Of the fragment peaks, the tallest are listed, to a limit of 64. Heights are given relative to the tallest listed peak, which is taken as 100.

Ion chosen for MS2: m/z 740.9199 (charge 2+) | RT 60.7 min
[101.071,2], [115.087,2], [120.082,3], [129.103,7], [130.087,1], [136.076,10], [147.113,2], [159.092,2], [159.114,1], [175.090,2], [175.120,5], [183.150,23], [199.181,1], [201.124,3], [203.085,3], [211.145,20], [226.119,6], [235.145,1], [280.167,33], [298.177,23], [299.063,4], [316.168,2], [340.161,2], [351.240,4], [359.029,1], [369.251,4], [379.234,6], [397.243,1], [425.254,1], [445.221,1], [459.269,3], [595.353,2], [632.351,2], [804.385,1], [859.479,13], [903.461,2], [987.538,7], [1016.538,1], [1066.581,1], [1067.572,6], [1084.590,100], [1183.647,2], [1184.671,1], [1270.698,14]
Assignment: PLSVPQGGIGLWTR
Confidence: high, 99%
Calculated monoisotopic mass: 1479.8198 Da
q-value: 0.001
Matched peaks:
[101.071,2] Imm-Q, [115.087,2] none, [120.082,3] none, [129.103,7] none, [130.087,1] none, [136.076,10] none, [147.113,2] none, [159.092,2] Imm-W, [159.114,1] none, [175.090,2] none, [175.120,5] y1, [183.150,23] a2, [199.181,1] none, [201.124,3] LS internal, [203.085,3] none, [211.145,20] b2, [226.119,6] PQ internal, [235.145,1] none, [280.167,33] b3-H2O, [298.177,23] b3, [299.063,4] none, [316.168,2] none, [340.161,2] PQGG internal, [351.240,4] none, [359.029,1] none, [369.251,4] a4, [379.234,6] b4-H2O, [397.243,1] b4, [425.254,1] none, [445.221,1] y3-NH3, [459.269,3] none, [595.353,2] none, [632.351,2] y5, [804.385,1] none, [859.479,13] y8, [903.461,2] none, [987.538,7] y9, [1016.538,1] none, [1066.581,1] y10-H2O, [1067.572,6] y10-NH3, [1084.590,100] y10, [1183.647,2] y11, [1184.671,1] none, [1270.698,14] y12

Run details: Recorded for this sample: material: cell pellet. Protein cleavage by trypsin. Recorded on Q Exactive.